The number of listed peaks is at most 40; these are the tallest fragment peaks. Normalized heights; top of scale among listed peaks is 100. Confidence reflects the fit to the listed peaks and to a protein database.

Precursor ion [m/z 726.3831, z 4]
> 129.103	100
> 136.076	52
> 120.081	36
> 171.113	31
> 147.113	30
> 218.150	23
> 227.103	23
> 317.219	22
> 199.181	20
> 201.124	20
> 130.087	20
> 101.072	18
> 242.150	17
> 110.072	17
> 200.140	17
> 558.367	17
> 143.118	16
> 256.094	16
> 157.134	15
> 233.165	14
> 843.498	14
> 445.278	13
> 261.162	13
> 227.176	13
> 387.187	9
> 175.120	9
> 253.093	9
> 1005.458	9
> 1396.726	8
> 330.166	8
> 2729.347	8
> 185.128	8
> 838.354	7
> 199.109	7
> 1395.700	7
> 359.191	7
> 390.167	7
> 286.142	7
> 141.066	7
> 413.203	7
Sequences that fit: {"LGTDILLQHDC(cam)IKPEYYDAVIQVAK": "90%"}
PTMs: carbamidomethylation on C11
Molecular formula: C131H208N32O40S
Mass error: +3.0 ppm
Share of listed intensity explained: 77%
Cleavages seen: 8 of 24
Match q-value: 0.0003
Order not fixed by the main ion series: L1-G2, T3-D4, I5-Y17, D18-V20
Marked peaks:
  147.11 y1 +K
  218.15 y2 +A
  317.22 y3 +V
  445.28 y4 +Q
  558.37 y5 +I
  843.50 y8 +DAV
  171.11 b2 +LG
  387.19 b4 +TD
  129.10 y1-H2O
  130.09 y1-NH3
  200.14 y2-H2O
  201.12 y2-NH3
  143.12 a2
  359.19 a4
  199.11 PE-CO internal
  199.18 IL-CO internal
  227.10 PE internal
  227.18 IL internal
  242.15 LQ internal
  253.09 HD internal
  286.14 DAV internal
  330.17 TDI internal
  390.17 PEY internal
  101.07 immonium Q
  110.07 immonium H
  136.08 immonium Y

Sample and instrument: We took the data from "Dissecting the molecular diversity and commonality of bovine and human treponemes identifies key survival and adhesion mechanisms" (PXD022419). Recorded for this sample: material: cell pellet. Enzyme: trypsin. Recorded on Q Exactive.